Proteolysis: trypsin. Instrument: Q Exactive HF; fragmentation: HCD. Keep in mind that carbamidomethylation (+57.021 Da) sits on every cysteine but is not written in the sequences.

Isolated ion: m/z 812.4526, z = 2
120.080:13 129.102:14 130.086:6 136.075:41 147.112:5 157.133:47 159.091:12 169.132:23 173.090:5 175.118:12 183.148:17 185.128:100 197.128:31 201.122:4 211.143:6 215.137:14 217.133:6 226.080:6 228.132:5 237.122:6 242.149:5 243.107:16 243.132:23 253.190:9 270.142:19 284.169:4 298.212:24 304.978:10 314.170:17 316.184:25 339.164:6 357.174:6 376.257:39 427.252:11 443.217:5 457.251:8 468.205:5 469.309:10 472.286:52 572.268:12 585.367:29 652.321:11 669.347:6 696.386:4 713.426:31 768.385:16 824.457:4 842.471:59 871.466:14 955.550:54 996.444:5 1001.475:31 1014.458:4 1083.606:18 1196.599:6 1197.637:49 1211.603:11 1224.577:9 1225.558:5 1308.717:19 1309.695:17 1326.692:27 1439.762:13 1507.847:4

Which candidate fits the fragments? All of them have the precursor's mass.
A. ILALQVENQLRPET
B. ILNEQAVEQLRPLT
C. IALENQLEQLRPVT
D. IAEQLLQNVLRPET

IALENQLEQLRPVT, listed as C. Matched b and y fragment ions: 2 for A, 3 for B, 15 for C and 3 for D.

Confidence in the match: firm
Annotated peaks: a2 = 157.133 | int PV-CO = 169.132 | b2 = 185.128 | int PV = 197.128 | y2-H2O = 201.122 | int LE-CO = 215.137 | int QL = 242.149 | int NQ = 243.107 | int LE = 243.132 | b3 = 298.212 | int ALE = 314.170 | y3 = 316.184 | int LEN-H2O = 339.164 | int LEN = 357.174 | b4 = 427.252 | y4 = 472.286 | y5 = 585.367 | b6-NH3 = 652.321 | b6 = 669.347 | y6 = 713.426 | y7-H2O = 824.457 | y7 = 842.471 | y8 = 955.550 | y9 = 1083.606 | y10 = 1197.637 | b11 = 1308.717 | y11 = 1326.692 | y12 = 1439.762